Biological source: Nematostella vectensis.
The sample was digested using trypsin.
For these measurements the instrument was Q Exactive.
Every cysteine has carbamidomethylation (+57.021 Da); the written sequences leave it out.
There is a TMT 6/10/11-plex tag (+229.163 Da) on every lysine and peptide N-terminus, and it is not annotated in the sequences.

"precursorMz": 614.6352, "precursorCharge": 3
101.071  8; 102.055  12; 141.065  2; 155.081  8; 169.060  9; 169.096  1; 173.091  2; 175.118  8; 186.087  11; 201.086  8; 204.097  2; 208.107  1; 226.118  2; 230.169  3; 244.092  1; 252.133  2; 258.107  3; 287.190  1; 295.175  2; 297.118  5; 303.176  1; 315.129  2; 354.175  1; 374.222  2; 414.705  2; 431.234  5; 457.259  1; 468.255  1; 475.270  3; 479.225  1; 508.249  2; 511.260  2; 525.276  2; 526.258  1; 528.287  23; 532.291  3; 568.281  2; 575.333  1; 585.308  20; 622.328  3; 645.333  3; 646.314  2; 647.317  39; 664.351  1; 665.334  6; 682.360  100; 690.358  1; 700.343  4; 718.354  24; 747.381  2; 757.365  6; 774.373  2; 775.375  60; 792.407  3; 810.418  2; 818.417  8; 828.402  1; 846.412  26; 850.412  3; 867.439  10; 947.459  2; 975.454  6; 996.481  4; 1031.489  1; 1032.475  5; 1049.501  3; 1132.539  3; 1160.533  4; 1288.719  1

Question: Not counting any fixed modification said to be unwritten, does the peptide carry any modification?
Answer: Nope.

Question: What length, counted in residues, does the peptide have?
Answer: 18 residues in total.

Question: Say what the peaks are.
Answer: y7 = 682.360, b7 = 775.375, b5 = 647.317, b8 = 846.412, b6 = 718.354, y5 = 528.287, y6 = 585.308, immonium E = 102.055, int(GQ) = 186.087, y9 = 867.439, immonium Q = 101.071, int(PG) = 155.081, y1 = 175.118, int(AE) = 201.086, a8 = 818.417, y7-NH3 = 665.334, b7-H2O = 757.365, b9 = 975.454, int(EGQ-H2O) = 297.118, b10 = 1032.475, y4 = 431.234, b11 = 1160.533, y10 = 996.481, b6-H2O = 700.343, int(GAE) = 258.107, b3 = 475.270, y9-NH3 = 850.412, whole tag = 230.169, b4 = 532.291, y11-H2O = 1049.501, a11 = 1132.539, int(EGQ) = 315.129, y8 = 810.418, y6-NH3 = 568.281, a7 = 747.381, b2 = 374.222, int(AE-CO) = 173.091, int(PGPAGQ) = 508.249, a9 = 947.459, y5-NH3 = 511.260, int(QP) = 226.118, int(PGP) = 252.133, b1 = 287.190, a6 = 690.358, int(GDA) = 244.092, b8-H2O = 828.402, int(PAGQ) = 354.175, int(PA) = 169.096, b3-H2O = 457.259, y2 = 303.176

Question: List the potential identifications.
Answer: {"GSTGDAGAEGQPGPAGQR": "99%"}

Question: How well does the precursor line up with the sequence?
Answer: The calculated value is m/z 614.6362, and the resulting error is -1.6 ppm.

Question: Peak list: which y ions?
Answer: y1, y2, y4, y5, y6, y7, y8, y9 and y10.

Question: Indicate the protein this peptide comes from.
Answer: Fibrillar collagen NC1 domain-containing protein (NEMVEDRAFT_v1g240903, A7RV65), residues 282 to 299.

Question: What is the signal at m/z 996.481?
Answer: Ion: y10. m/z: 996.481. Corresponds to the last 10 residues (EGQPGPAGQR), charge 1+.